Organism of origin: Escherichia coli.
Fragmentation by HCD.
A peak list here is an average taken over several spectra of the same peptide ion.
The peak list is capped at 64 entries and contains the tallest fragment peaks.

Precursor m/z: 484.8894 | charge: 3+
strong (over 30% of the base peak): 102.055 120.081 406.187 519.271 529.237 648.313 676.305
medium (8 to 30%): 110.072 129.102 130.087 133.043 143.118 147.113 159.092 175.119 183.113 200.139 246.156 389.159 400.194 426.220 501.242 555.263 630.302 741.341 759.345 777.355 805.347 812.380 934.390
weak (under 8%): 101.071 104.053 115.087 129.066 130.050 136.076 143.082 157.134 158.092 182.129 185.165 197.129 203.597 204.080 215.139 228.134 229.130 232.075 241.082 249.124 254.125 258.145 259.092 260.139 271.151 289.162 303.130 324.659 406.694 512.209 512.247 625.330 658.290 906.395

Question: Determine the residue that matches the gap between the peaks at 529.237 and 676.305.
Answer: It works out to 147.068, which fits phenylalanine (F) (residue mass 147.068).

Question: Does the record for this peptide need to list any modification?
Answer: Yes, record carbamidomethylation on C9.

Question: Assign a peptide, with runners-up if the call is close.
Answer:
  NREEFEEIC[Carbamidomethyl]AR [confident, 99%]

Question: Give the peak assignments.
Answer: 102.055 = E immonium, 120.081 = F immonium, 133.043 = C(cam) immonium, 158.092 = y1-NH3, 175.119 = y1, 203.597 = y3(2+), 204.080 = internal-C[Carbamidomethyl]A-CO, 229.130 = y2-NH3, 232.075 = internal-C[Carbamidomethyl]A, 241.082 = internal-EE-H2O, 246.156 = y2, 254.125 = b2-NH3, 259.092 = internal-EE, 260.139 = y4(2+), 271.151 = b2, 324.659 = y5(2+), 389.159 = y3-NH3, 400.194 = b3, 406.187 = y3, 501.242 = a4, 512.209 = b4-NH3, 519.271 = y4, 529.237 = b4, 630.302 = y5-H2O, 648.313 = y5, 658.290 = b5-H2O, 676.305 = b5, 759.345 = y6-H2O, 777.355 = y6, 805.347 = b6, 906.395 = a7, 934.390 = b7